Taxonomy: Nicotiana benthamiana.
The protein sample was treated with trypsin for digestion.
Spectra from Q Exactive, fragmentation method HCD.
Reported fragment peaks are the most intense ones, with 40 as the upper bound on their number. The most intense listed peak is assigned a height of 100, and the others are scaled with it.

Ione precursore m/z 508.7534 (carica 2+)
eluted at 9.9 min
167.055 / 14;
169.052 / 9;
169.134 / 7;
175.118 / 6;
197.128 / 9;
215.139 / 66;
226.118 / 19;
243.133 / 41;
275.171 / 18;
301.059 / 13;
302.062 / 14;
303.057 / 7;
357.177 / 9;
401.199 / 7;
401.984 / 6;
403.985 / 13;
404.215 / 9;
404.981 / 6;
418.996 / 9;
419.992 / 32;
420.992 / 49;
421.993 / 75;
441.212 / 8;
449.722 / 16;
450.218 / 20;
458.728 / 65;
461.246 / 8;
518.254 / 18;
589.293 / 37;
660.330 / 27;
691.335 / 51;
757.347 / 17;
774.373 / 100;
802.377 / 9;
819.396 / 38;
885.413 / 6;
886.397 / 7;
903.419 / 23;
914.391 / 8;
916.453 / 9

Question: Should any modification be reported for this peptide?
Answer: None to report.

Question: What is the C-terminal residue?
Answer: Arginine, i.e. R.

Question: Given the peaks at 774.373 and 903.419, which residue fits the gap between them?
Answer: The gap equals 129.046 and corresponds to glutamate (E), which has a residue mass of 129.043.

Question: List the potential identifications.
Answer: IENVEQER - 0.98

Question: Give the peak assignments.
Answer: y1 175.118, y5 660.330, y6 774.373, y7 903.419, b2 243.133, b3 357.177, y6-NH3 757.347, y7-H2O 885.413, y7-NH3 886.397, a2 215.139